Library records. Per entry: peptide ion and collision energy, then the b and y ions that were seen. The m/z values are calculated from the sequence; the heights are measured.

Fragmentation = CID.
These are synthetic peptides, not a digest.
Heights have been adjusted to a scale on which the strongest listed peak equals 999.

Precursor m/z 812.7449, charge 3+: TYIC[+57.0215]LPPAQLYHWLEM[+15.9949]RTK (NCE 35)
265.118	33	b2
276.152	9	y4²⁺
378.202	27	b3
397.215	2	y6²⁺
404.262	1	y3
490.255	2	y7²⁺
538.233	46	b4
551.297	6	y4
640.316	1	y9²⁺
651.317	81	b5
680.340	3	y5
748.370	9	b6
793.424	1	y6
796.406	13	y12²⁺
822.406	1	b13²⁺
845.423	22	b7
878.948	2	b14²⁺
893.459	999	y14²⁺
916.460	3	b8
943.469	3	b15²⁺
950.001	209	y15²⁺
979.503	2	y7
1030.016	403	y16²⁺
1044.518	1	b9
1086.558	181	y17²⁺
1095.037	6	b17²⁺
1116.562	3	y8
1145.561	3	b18²⁺
1157.602	1	b10
1279.625	1	y9
1320.666	1	b11

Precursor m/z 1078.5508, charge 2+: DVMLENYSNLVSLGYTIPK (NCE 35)
346.143	28	b3
357.250	88	y3
458.297	95	y4
459.227	78	b4
489.287	13	y9²⁺
545.829	17	y10²⁺
588.270	52	b5
621.361	186	y5
646.366	3	y12²⁺
678.382	524	y6
702.313	35	b6
791.466	172	y7
849.441	30	y15²⁺
865.376	185	b7
878.498	999	y8
905.983	43	y16²⁺
952.408	96	b8
971.503	104	y17²⁺
977.567	341	y9
1021.037	118	y18²⁺
1066.451	52	b9
1090.651	66	y10
1179.535	251	b10
1204.694	245	y11
1278.604	537	b11
1291.726	354	y12
1365.635	90	b12
1454.789	134	y13
1478.720	277	b13
1535.741	177	b14
1568.832	136	y14
1697.875	197	y15
1698.804	186	b15
1799.852	129	b16
1810.958	19	y16
1912.936	321	b17
1941.999	2	y17

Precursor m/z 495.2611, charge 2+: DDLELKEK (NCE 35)
147.113	30	y1
231.061	138	b2
259.171	16	y4²⁺
276.155	106	y2
323.692	7	y5²⁺
344.145	164	b3
380.234	999	y6²⁺
404.250	181	y3
422.208	1	b7²⁺
437.748	724	y7²⁺
473.188	205	b4
517.334	607	y4
586.272	104	b5
646.377	774	y5
714.367	18	b6
759.461	366	y6
843.409	177	b7
874.488	5	y7

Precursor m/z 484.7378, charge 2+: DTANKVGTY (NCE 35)
182.081	414	y1
217.082	447	b2
283.129	101	y2
284.160	17	y5²⁺
288.119	62	b3
315.166	7	b6²⁺
340.150	200	y3
341.182	47	y6²⁺
376.701	172	y7²⁺
394.201	125	b8²⁺
402.162	131	b4
427.224	246	y8²⁺
439.219	215	y4
530.257	128	b5
567.314	238	y5
629.325	311	b6
681.357	609	y6
686.347	105	b7
752.394	999	y7
787.394	383	b8